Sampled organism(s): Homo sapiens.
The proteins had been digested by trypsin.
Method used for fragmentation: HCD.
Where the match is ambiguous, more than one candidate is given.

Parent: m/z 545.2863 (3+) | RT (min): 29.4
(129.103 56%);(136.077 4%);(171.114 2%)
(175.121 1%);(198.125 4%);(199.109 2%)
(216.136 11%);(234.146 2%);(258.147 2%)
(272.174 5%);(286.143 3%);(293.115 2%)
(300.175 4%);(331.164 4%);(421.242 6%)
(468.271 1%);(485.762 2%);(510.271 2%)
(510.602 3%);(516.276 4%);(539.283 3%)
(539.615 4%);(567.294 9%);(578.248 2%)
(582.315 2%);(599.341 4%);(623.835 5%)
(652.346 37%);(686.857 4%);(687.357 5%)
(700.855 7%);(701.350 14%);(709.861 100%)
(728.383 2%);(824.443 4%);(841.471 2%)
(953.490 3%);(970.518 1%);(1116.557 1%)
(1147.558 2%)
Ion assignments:
175.121: y1 +R
272.174: y2 +P
599.341: y5 +NGR
300.175: y5^2+
728.383: y6 +E
841.471: y7 +I
421.242: y7^2+
970.518: y8 +E
485.762: y8^2+
567.294: y9^2+ +Y
623.835: y10^2+ +L
652.346: y11^2+ +G
709.861: y12^2+ +N[Deamidated]
516.276: y13^3+ +K
216.136: b2 +SK
331.164: b3 +N[Deamidated]
468.271: y4-NH3
582.315: y5-NH3
824.443: y7-NH3
953.490: y8-NH3
1116.557: y9-NH3
700.855: y12-H2O^2+
701.350: y12-NH3^2+
198.125: b2-H2O
199.109: b2-NH3
539.283: precursor-H2O^3+
539.615: precursor-NH3^3+
171.114: int(GL)
286.143: int(N[Deamidated]GL)
293.115: int(YE)
136.077: imm Y
Hits:
- SKN[Deamidated]GLYEIENGRPR, secure
Modified residues: deamidation on N3
Calculated monoisotopic mass: 1632.8220 Da
Error: +9.2 ppm
Matched intensity: 77%
Taxon: Homo sapiens
Precursor neutral mass: 1632.837 Da